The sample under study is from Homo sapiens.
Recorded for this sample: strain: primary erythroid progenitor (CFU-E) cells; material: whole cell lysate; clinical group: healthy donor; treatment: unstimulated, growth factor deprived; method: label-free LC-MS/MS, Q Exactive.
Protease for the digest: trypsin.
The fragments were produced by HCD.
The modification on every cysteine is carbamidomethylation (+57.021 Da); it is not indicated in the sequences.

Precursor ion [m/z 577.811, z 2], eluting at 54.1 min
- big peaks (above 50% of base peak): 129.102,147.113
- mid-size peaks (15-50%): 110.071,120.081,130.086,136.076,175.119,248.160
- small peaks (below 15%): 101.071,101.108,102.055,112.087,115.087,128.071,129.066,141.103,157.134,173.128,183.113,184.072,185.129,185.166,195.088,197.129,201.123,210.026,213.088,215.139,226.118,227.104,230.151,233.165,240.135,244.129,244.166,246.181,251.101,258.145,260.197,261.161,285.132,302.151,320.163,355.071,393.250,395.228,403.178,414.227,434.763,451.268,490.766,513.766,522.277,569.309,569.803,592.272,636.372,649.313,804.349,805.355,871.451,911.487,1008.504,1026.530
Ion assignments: 101.07 -> immonium Q; 101.11 -> a1; 120.08 -> immonium F; 129.10 -> y1-H2O; 130.09 -> y1-NH3; 147.11 -> y1; 226.12 -> b2-H2O; 227.10 -> b2-NH3; 244.13 -> b2; 246.18 -> y2; 393.25 -> y3; 513.77 -> y8^2; 636.37 -> y5; 1026.53 -> y8
Leading candidate: KDFQKDFVK 90%
Molecular formula: C54H83N13O15; Calculated monoisotopic mass: 1153.6132 Da; Intensity explained: 43%; Neutral mass: 1153.607 Da; Residues whose order the peaks leave open: F3-Q4, K5-D6